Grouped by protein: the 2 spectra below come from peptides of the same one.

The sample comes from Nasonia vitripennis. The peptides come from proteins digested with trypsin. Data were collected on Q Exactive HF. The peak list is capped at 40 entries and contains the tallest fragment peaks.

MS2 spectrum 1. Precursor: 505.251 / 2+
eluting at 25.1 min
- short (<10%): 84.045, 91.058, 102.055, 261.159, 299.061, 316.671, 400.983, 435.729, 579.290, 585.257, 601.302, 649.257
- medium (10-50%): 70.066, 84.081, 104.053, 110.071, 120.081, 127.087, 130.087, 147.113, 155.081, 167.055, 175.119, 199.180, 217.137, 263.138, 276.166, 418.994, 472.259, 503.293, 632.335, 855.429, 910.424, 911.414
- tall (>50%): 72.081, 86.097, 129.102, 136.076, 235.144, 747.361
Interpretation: VYDESLQR
Probability correct: 99%
Also possible: none close
Peak labels: y1 at 175.119, y4 at 503.293, y5 at 632.335, y5 2+ at 316.671, y6 at 747.361, y7 at 910.424, b2 at 263.138, a2 at 235.144, immonium V at 72.081, immonium E-H2O at 84.045, immonium L/I at 86.097, immonium E at 102.055, immonium Y at 136.076

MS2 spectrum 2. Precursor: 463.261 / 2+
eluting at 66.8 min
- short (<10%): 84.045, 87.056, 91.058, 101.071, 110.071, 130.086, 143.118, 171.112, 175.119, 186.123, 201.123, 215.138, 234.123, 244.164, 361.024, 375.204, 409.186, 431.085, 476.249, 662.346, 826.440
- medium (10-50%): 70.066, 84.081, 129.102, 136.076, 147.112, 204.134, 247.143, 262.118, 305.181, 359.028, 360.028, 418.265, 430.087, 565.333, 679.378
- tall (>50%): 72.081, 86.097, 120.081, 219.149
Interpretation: VFNFLTGK
Probability correct: 99%
Also possible: none close
Peak labels: y1 at 147.112, y2 at 204.134, y3 at 305.181, y4 at 418.265, y5 at 565.333, y6 at 679.378, y7 at 826.440, b2 at 247.143, y1-H2O at 129.102, y1-NH3 at 130.086, y2-H2O at 186.123, y4-NH3 2+ at 201.123, y6-NH3 at 662.346, a2 at 219.149, int. LT at 215.138, int. FN-CO at 234.123, int. FN at 262.118, int. NFL at 375.204, int. FNF at 409.186, int. NFLT at 476.249, immonium V at 72.081, immonium K-NH3 at 84.081, immonium L/I at 86.097, immonium N at 87.056, immonium F at 120.081

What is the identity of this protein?
peptidylprolyl isomerase (100122629, A0A7M7G7L8).

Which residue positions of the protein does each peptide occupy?
VFNFLTGK (274-281), VYDESLQR (285-292).

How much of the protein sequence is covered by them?
3% of the sequence (16 out of 612 residues).